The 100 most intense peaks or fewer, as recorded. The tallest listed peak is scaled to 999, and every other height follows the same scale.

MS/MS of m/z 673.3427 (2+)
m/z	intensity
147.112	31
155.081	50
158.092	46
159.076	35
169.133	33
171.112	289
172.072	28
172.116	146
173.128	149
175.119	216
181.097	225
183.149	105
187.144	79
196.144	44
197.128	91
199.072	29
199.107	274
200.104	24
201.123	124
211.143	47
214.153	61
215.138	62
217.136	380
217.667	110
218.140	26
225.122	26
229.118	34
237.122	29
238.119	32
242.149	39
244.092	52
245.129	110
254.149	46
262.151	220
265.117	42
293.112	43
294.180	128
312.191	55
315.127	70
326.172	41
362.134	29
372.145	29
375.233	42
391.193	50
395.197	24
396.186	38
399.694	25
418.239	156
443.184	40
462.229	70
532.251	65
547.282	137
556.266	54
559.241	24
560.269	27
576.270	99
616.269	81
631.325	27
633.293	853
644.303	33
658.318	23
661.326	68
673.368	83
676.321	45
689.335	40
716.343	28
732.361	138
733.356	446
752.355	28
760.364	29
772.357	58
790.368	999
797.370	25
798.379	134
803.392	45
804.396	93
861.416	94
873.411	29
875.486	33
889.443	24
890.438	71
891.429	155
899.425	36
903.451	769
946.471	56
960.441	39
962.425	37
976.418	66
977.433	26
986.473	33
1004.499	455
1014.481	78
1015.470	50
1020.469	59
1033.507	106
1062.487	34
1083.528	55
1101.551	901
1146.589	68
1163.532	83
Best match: MLPTLGGEEGVSR
Match probability: 0.99
Alternatives: none close
Mods: none; Elemental formula: C56H96N16O20S; Monoisotopic mass: 1344.6708 Da; Intensity explained: 53%; Backbone bonds with an ion: 9 of 12; Taxon: Homo sapiens; Precursor neutral mass: 1344.671 Da; Order taken from the database: M1-L2, G10-V11
Marked peaks: y1-NH3 = 158.092, internal-LG = 171.112, y1 = 175.119, internal-PT-H2O = 181.097, internal-LP-CO = 183.149, internal-TL-CO = 187.144, internal-TL-H2O = 197.128, internal-PT = 199.107, internal-LP = 211.143, internal-TL = 215.138, a2 = 217.136, a2 iso1 = 218.140, internal-GGE = 244.092, b2 = 245.129, y2 = 262.151, internal-LPT-H2O = 294.180, internal-LPT = 312.191, y4 = 418.239, y5 = 547.282, y6-H2O = 658.318, y6 = 676.321, y8-H2O = 772.357, y8 = 790.368, y9 = 903.451, y10 = 1004.499, y11 = 1101.551

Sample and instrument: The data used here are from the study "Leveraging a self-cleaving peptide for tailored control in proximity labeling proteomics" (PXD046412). The sample under study is from Homo sapiens. The sample: material: cells; extract: streptavidin pull-down of biotinylated proteins. The proteins were cleaved with trypsin. Instrument = Q Exactive HF. Fragment peaks have been charge-reduced to 1+ wherever their charge could be determined.